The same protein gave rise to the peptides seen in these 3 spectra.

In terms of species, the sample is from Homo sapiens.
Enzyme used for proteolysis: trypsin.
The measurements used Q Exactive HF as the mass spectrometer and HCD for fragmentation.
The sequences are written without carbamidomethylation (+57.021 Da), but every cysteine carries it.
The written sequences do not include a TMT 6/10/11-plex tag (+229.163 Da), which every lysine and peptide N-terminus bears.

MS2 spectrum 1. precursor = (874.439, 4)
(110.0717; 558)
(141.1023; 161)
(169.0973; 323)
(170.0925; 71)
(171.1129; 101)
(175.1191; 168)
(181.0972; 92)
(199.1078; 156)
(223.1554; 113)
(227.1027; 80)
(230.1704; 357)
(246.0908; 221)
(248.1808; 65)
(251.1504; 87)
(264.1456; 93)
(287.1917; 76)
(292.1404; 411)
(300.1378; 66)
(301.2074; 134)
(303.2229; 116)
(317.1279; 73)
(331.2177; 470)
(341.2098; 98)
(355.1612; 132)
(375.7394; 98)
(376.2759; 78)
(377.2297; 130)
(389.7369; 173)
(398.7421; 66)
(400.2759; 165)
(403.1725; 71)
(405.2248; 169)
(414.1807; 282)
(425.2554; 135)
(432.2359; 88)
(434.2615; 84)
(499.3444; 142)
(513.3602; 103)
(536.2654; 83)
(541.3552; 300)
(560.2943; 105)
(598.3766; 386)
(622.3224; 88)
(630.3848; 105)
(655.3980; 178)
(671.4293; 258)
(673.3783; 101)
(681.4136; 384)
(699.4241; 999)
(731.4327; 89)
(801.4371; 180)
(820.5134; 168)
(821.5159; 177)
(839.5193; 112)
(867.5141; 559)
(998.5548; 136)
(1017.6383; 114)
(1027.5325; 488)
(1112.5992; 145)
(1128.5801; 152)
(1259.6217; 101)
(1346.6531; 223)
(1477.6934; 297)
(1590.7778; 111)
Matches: {"TPIGTPAMNMATPTPGHIMSMTPEQLQAWR": 0.99}
Annotation: 175.1191 y1, 432.2359 y3, 560.2943 y4, 673.3783 y5, 801.4371 y6, 1027.5325 y8, 1128.5801 y9, 1259.6217 y10, 1346.6531 y11, 1477.6934 y12, 1590.7778 y13, 331.2177 b1, 541.3552 b3, 598.3766 b4, 699.4241 b5, 867.5141 b7, 998.5548 b8, 1112.5992 b9, 681.4136 b5-H2O, 303.2229 a1, 400.2759 a2, 513.3602 a3, 671.4293 a5, 839.5193 a7, 141.1023 internal-PA-CO, 169.0973 internal-PA, 171.1129 internal-IG, 181.0972 internal-TP-H2O, 199.1078 internal-TP, 223.1554 internal-HI-CO, 227.1027 internal-PE, 246.0908 internal-MN, 251.1504 internal-HI, 292.1404 internal-PGH, 300.1378 internal-PAM, 317.1279 internal-AMN, 355.1612 internal-PEQ, 405.2248 internal-PGHI, 414.1807 internal-PAMN, 536.2654 internal-PGHIM, 110.0717 immonium H, 230.1704 tag ion
Probable second peptide in the scan: AVVMTPVPLFSK (2+, m/z 874.03): 376.2759 y1, 499.3444 b3, 630.3848 b4, 731.4327 b5, 820.5134 y5

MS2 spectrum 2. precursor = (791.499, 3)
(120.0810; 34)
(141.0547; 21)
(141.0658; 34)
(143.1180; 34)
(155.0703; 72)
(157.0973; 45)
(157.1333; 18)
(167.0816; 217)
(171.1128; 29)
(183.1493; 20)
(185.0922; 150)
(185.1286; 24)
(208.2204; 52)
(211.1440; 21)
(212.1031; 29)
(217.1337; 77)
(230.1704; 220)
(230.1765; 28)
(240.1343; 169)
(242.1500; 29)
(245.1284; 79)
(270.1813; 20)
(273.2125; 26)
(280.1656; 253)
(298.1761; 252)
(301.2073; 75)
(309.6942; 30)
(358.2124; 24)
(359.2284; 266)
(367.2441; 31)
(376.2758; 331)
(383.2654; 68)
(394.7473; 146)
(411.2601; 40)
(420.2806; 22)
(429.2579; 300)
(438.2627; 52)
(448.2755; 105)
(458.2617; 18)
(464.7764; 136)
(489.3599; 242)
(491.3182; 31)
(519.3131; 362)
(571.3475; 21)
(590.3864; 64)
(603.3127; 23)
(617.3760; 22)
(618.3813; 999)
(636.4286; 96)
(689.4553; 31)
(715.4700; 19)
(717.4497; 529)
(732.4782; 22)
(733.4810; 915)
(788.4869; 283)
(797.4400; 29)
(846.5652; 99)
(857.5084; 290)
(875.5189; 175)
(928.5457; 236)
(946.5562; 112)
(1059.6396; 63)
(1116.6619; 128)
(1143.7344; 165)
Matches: {"AFAVVASALGIPSLLPFLK": 0.99}
Annotation: 376.2758 y1, 489.3599 y2, 636.4286 y3, 733.4810 y4, 367.2441 y4^2, 846.5652 y5, 1143.7344 y8, 301.2073 b1, 448.2755 b2, 519.3131 b3, 618.3813 b4, 717.4497 b5, 788.4869 b6, 875.5189 b7, 946.5562 b8, 1059.6396 b9, 1116.6619 b10, 715.4700 y4-H2O, 857.5084 b7-H2O, 928.5457 b8-H2O, 273.2125 a1, 420.2806 a2, 491.3182 a3, 590.3864 a4, 689.4553 a5, 143.1180 internal-AV-CO, 157.0973 internal-PS-CO, 157.1333 internal-AL-CO, 167.0816 internal-PS-H2O, 171.1128 internal-AV, 183.1493 internal-IP-CO, 185.0922 internal-PS, 185.1286 internal-AL, 211.1440 internal-IP, 217.1337 internal-PF-CO, 242.1500 internal-ALG, 245.1284 internal-PF, 270.1813 internal-AVV, 280.1656 internal-IPS-H2O, 298.1761 internal-IPS, 358.2124 internal-LPF, 411.2601 internal-IPSL, 120.0810 immonium F, 230.1704 tag ion

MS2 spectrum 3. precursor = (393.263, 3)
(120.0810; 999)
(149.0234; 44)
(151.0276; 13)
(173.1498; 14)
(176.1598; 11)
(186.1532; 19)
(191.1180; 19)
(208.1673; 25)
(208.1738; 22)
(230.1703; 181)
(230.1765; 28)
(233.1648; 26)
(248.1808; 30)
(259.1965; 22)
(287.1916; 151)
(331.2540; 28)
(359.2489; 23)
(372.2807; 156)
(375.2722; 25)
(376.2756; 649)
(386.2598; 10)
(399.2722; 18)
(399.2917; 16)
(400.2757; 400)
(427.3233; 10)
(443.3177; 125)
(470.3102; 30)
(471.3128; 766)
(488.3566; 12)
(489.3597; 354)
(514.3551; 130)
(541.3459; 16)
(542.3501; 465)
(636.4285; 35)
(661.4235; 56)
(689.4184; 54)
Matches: {"GLAAFLK": 0.99}
Annotation: 376.2756 y1, 489.3597 y2, 636.4285 y3, 287.1916 b1, 400.2757 b2, 471.3128 b3, 542.3501 b4, 689.4184 b5, 359.2489 y1-NH3, 259.1965 a1, 372.2807 a2, 443.3177 a3, 514.3551 a4, 661.4235 a5, 120.0810 immonium F, 230.1703 tag ion

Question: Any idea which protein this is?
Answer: Splicing factor 3B subunit 1 (SF3B1, O75533).

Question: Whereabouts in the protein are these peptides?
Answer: TPIGTPAMNMATPTPGHIMSMTPEQLQAWR (358-387), AFAVVASALGIPSLLPFLK (631-649), GLAAFLK (742-748).

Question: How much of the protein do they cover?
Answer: Of 1304 residues, they cover 56 (4%).